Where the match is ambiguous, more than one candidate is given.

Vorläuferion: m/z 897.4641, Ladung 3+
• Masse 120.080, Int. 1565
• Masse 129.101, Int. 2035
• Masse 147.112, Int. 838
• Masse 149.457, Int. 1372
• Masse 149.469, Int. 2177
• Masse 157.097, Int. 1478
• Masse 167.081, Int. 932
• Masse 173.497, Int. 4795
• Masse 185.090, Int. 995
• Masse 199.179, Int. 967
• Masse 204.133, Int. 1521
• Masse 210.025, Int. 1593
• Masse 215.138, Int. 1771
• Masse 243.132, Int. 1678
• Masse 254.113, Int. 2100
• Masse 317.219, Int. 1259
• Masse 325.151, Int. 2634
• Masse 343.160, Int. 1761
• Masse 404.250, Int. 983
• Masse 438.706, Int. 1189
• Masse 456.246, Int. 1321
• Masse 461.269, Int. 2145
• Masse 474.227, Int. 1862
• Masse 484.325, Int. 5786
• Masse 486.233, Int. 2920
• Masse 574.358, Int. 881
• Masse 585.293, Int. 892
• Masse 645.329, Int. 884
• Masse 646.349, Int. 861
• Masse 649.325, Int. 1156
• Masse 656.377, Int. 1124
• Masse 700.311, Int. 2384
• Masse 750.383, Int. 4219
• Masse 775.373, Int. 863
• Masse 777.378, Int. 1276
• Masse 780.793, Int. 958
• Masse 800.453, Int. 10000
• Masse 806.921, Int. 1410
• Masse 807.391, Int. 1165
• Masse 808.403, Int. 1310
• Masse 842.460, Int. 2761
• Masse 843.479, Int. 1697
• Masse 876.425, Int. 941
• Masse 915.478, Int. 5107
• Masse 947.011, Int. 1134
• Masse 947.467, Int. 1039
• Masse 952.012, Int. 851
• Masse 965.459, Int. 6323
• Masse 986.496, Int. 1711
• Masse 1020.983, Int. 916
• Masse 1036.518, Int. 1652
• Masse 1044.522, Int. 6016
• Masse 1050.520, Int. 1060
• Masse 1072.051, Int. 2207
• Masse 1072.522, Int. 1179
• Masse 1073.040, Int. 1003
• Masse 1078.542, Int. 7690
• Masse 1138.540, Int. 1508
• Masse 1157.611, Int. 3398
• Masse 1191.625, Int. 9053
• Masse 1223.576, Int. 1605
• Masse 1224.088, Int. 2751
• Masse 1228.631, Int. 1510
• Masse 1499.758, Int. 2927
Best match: KYDLESASAILPSSALEDPELGSLGK [99%]
Modified residues: none; Theoretical neutral mass: 2689.3698 Da; Matched intensity: 58%; Bond coverage: 16 of 25; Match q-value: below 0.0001; Protein: Rab11 family-interacting protein 5 (Rab11fip5, Q8R361); Location: 202-227; Species: Mus musculus; Residues the ladder does not order: K1-E5, S6-A7, S8-A9, P12-S14, P19-E20
Interpreted peaks: 129.101 y1-H2O; 147.112 y1; 157.097 internal PS-CO; 167.081 internal PS-H2O; 185.090 internal PS; 204.133 y2; 215.138 internal LE-CO; 243.132 internal LE; 317.219 y3; 343.160 internal PSSA; 404.250 y4; 438.706 b8-H2O++; 456.246 internal PSSAL; 461.269 y5; 474.227 b9-H2O++; 574.358 y6; 649.325 b5; 750.383 y15++; 800.453 y8; 806.921 y16++; 807.391 b7; 915.478 y9; 965.459 b9; 1044.522 y10; 1078.542 b10; 1157.611 y11; 1191.625 b11; 1228.631 y12; 1499.758 y15

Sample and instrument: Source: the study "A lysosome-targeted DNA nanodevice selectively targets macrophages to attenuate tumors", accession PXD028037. Organism: Mus musculus. Digestion: trypsin. Run on Orbitrap Fusion Lumos, fragmented with HCD.